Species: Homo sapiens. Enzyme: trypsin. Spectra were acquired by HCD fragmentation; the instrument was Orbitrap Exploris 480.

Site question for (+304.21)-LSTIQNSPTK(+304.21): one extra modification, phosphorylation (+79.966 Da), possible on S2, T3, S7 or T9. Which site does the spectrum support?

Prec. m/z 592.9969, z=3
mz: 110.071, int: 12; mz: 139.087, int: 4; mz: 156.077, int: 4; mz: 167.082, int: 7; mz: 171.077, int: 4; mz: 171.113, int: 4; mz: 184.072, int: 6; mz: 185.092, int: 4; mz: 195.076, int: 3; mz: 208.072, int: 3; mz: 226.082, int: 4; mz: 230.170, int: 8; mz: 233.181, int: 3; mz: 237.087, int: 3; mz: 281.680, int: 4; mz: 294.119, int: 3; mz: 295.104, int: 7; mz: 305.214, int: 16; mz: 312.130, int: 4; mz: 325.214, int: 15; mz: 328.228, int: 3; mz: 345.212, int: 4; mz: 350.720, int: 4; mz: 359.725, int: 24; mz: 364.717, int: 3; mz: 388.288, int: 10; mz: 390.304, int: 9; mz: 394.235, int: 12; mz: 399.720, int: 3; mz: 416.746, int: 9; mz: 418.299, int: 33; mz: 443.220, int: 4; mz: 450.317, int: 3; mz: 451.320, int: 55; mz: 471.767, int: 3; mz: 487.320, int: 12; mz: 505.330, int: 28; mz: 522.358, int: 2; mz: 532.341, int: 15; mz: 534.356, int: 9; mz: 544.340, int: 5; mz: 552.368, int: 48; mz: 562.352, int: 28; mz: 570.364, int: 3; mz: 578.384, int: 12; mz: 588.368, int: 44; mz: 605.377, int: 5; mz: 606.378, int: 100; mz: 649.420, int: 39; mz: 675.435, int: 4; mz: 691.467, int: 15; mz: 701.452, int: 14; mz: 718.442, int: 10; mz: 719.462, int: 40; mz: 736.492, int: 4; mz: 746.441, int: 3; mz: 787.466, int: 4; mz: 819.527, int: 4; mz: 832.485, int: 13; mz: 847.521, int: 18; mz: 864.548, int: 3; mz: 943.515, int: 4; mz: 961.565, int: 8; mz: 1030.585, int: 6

The observation of y3^2 at 325.214, y2 at 552.368 and y3 at 649.420 is consistent with S7 and inconsistent with T9. b3 at 606.378, b4 at 719.462 and b5 at 847.521 can be matched with the modification on S7, but not with it on T3. Putting the modification on S7 matches b2 at 505.330, b3 at 606.378 and b4 at 719.462; putting it on S2 does not. S7 bears the modification, and the peptide is (+304.21)-LSTIQNS(+79.97)PTK(+304.21).

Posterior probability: 0.99
What each peak is:
305.214  tag ion
325.214  y3^2
359.725  y4-H3PO4^2
390.304  a1
416.746  y5-H3PO4^2
418.299  b1
451.320  y1
487.320  b2-H2O
505.330  b2
534.356  y2-H2O
552.368  y2
578.384  a3
588.368  b3-H2O
606.378  b3
649.420  y3
691.467  a4
701.452  b4-H2O
718.442  y4-H3PO4
719.462  b4
819.527  a5
832.485  y5-H3PO4
847.521  b5
961.565  b6
1030.585  b7-H3PO4